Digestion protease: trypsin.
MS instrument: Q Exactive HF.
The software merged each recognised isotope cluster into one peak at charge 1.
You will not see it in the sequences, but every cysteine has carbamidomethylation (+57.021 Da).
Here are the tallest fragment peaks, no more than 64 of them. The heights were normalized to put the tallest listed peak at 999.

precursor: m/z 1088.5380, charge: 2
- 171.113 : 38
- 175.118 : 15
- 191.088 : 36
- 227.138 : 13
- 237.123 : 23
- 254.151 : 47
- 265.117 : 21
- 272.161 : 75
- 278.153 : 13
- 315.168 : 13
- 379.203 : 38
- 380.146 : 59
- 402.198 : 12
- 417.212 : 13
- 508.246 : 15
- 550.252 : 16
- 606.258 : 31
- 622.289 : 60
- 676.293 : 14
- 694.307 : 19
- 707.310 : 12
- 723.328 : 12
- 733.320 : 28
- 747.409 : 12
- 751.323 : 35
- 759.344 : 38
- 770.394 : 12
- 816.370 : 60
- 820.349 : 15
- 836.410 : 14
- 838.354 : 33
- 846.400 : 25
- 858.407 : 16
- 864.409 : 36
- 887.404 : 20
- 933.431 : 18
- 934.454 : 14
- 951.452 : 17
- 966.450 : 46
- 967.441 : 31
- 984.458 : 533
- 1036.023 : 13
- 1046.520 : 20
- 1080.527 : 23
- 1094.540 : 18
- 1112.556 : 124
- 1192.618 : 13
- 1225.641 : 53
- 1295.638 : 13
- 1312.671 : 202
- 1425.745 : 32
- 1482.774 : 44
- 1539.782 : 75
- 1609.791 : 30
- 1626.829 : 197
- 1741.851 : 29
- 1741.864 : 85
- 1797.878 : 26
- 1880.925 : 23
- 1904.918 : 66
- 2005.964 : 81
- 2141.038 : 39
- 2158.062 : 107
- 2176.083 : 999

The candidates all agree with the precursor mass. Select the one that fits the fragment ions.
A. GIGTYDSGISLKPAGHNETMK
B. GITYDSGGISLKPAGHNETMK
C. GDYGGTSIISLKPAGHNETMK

GITYDSGGISLKPAGHNETMK, labeled B. Ion types: b and y; matched: 21 for A, 28 for B and 17 for C.

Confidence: 99%
Labelled peaks:
171.11 b2
237.12 int(TY-CO)
254.15 b3-H2O
265.12 int(TY)
272.16 b3
278.15 y2
315.17 int(SGGI)
379.20 y3
380.15 int(TYD)
417.21 b4-H2O
508.25 y4
550.25 b5
622.29 y5
676.29 b7-H2O
694.31 b7
723.33 a8
733.32 b8-H2O
751.32 b8
759.34 y6
770.39 y15++
816.37 y7
836.41 a9
846.40 b9-H2O
864.41 b9
887.40 y8
933.43 b10-H2O
951.45 b10
966.45 y9-H2O
967.44 y9-NH3
984.46 y9
1046.52 b11-H2O
1094.54 y10-H2O
1112.56 y10
1192.62 b12
1225.64 y11
1295.64 y12-NH3
1312.67 y12
1425.75 y13
1482.77 y14
1539.78 y15
1609.79 y16-NH3
1626.83 y16
1741.85 y17
1797.88 b18
1880.93 b19-H2O
1904.92 y18
2005.96 y19
2176.08 parent